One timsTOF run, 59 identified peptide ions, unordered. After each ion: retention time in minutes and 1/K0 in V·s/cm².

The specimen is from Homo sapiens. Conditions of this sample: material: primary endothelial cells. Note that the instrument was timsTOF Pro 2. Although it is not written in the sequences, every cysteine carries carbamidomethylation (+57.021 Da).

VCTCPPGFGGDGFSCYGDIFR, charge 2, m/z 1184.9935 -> 1/K0 1.233, RT 52.8 min
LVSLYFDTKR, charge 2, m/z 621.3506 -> 1/K0 0.965, RT 30.6 min
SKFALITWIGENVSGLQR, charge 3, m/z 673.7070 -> 1/K0 0.871, RT 58.3 min
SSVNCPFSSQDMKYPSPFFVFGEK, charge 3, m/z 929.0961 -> 1/K0 0.979, RT 56.3 min
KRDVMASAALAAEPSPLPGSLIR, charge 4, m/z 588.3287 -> 1/K0 0.876, RT 43.2 min
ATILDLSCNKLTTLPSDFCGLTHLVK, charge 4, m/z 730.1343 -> 1/K0 0.910, RT 59.1 min
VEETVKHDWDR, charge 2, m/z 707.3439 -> 1/K0 0.980, RT 9.3 min
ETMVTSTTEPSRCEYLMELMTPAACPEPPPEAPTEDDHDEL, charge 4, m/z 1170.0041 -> 1/K0 1.074, RT 54.5 min
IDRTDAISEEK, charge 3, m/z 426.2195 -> 1/K0 0.720, RT 8.7 min
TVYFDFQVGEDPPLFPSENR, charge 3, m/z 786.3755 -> 1/K0 0.903, RT 58.1 min
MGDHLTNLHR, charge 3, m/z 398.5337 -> 1/K0 0.697, RT 10.0 min
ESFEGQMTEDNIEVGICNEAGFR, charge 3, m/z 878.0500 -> 1/K0 1.031, RT 45.6 min
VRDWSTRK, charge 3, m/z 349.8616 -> 1/K0 0.678, RT 6.1 min
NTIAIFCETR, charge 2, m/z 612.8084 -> 1/K0 0.905, RT 31.5 min
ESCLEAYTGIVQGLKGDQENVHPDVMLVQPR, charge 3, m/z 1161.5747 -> 1/K0 1.177, RT 51.8 min
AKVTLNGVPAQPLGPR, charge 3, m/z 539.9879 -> 1/K0 0.861, RT 26.8 min
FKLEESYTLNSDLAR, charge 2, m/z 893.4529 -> 1/K0 1.111, RT 34.5 min
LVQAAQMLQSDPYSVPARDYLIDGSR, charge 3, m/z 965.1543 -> 1/K0 1.049, RT 48.8 min
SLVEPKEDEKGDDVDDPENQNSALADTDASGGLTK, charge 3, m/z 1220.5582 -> 1/K0 1.096, RT 24.3 min
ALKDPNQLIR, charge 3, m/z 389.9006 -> 1/K0 0.759, RT 18.0 min
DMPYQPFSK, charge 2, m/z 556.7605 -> 1/K0 0.854, RT 27.1 min
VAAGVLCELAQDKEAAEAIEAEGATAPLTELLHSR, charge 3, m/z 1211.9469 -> 1/K0 1.341, RT 60.2 min
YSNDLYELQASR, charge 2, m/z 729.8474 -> 1/K0 0.999, RT 25.0 min
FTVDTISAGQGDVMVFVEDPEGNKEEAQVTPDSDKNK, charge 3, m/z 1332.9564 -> 1/K0 1.182, RT 49.1 min
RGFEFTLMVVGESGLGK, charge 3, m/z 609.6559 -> 1/K0 0.897, RT 54.5 min
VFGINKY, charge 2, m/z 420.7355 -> 1/K0 0.761, RT 25.3 min
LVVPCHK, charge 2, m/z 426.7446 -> 1/K0 0.778, RT 9.8 min
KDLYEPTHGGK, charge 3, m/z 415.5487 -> 1/K0 0.732, RT 7.1 min
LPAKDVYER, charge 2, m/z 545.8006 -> 1/K0 0.891, RT 10.1 min
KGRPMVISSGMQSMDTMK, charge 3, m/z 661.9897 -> 1/K0 0.870, RT 22.6 min
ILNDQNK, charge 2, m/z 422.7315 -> 1/K0 0.758, RT 6.8 min
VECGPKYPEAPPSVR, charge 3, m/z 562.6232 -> 1/K0 0.833, RT 17.3 min
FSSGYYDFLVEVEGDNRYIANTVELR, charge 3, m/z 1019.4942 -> 1/K0 1.050, RT 59.8 min
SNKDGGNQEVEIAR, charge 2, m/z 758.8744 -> 1/K0 0.980, RT 9.4 min
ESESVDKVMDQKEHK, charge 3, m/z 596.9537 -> 1/K0 0.833, RT 8.7 min
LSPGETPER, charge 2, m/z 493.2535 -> 1/K0 0.785, RT 9.0 min
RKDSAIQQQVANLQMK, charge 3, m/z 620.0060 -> 1/K0 0.825, RT 20.5 min
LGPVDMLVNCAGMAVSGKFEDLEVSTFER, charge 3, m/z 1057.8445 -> 1/K0 1.088, RT 61.5 min
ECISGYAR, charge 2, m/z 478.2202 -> 1/K0 0.822, RT 10.5 min
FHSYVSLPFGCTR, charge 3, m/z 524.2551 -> 1/K0 0.781, RT 39.4 min
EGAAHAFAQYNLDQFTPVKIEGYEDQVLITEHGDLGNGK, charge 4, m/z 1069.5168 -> 1/K0 1.165, RT 53.7 min
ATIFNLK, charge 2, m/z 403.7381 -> 1/K0 0.754, RT 30.7 min
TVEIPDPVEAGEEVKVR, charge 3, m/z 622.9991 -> 1/K0 0.928, RT 37.2 min
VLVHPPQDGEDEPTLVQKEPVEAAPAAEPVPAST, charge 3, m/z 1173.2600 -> 1/K0 1.125, RT 36.6 min
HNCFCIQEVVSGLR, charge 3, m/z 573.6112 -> 1/K0 0.827, RT 43.7 min
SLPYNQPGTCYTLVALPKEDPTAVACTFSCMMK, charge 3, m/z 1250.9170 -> 1/K0 1.188, RT 58.6 min
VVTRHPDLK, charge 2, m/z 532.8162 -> 1/K0 0.878, RT 7.1 min
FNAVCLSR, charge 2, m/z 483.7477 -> 1/K0 0.815, RT 20.6 min
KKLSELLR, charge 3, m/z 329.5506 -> 1/K0 0.698, RT 14.0 min
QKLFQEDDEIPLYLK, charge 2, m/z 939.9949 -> 1/K0 1.147, RT 45.6 min
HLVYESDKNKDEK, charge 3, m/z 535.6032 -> 1/K0 0.828, RT 6.1 min
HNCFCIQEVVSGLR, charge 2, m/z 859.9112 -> 1/K0 1.066, RT 43.7 min
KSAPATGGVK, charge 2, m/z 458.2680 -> 1/K0 0.808, RT 5.3 min
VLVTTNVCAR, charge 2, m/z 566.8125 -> 1/K0 0.886, RT 18.0 min
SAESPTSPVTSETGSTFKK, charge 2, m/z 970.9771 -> 1/K0 1.116, RT 15.9 min
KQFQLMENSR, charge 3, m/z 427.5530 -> 1/K0 0.731, RT 15.8 min
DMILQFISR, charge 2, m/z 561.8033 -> 1/K0 0.866, RT 52.7 min
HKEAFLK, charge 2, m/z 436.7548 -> 1/K0 0.828, RT 7.6 min
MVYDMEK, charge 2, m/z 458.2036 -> 1/K0 0.797, RT 14.5 min